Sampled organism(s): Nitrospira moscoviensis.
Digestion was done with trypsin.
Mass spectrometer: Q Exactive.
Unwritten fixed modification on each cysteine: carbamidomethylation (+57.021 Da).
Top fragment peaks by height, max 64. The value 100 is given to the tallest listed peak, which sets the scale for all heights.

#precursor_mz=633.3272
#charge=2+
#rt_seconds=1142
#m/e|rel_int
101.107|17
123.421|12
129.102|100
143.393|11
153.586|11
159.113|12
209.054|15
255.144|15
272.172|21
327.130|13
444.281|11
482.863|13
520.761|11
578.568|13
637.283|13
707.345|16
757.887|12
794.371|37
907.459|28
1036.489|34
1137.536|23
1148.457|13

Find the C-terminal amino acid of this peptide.
Arginine, R.

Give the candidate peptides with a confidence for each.
KTELSAYSNPR
Reliability: firm

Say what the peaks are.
{"272.172": "y2", "707.345": "y6", "794.371": "y7", "907.459": "y8", "1036.489": "y9", "1137.536": "y10", "255.144": "y2-NH3", "101.107": "a1"}

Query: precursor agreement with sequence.
theoretical_mz=633.3279; error=-1.0 ppm.

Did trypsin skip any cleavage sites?
Missed cleavage count: 1; located after K1.